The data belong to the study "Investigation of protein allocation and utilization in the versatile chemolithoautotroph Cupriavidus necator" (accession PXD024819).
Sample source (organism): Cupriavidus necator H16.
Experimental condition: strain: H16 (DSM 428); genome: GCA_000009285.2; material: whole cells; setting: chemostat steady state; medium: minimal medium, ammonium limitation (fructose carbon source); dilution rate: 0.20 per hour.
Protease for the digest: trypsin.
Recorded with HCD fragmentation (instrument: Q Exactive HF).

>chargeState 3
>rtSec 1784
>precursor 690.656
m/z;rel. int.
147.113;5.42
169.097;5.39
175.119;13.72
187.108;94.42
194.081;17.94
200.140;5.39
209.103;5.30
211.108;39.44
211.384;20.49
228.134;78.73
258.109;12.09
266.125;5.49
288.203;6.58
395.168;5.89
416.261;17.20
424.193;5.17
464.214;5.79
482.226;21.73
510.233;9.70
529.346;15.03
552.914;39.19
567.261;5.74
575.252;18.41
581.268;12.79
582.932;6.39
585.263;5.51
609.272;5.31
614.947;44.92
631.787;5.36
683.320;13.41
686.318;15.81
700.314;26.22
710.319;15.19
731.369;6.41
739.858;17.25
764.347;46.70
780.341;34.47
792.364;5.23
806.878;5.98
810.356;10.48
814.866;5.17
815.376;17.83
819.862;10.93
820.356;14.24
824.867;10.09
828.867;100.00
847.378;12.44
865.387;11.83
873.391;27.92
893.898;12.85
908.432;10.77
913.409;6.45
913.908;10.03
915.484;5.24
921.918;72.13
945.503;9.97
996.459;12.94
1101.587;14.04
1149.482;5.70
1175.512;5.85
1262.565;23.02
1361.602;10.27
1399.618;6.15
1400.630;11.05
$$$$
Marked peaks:
y2-H2O: 169.097
y2: 187.108
a2: 200.140
b2-NH3: 211.108
b2: 228.134
int HQE: 395.168
int PPASE: 482.226
y10 2+: 567.261
y5: 581.268
y17 3+: 614.947
b12 2+: 631.787
y14-H2O 2+: 780.341
y15 2+: 824.867
y16 2+: 873.391
y17-NH3 2+: 913.409
y17-NH3 2+ iso1: 913.908
y17 2+: 921.918
y9: 996.459
b12: 1262.565
y12: 1361.602
Putative peptide: VQPPASEPMHGMNIHQEPA (99%)
Calculated mass: 2068.9459 Da | Matched intensity: 45% | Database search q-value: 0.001 | Protein's organism: Cupriavidus necator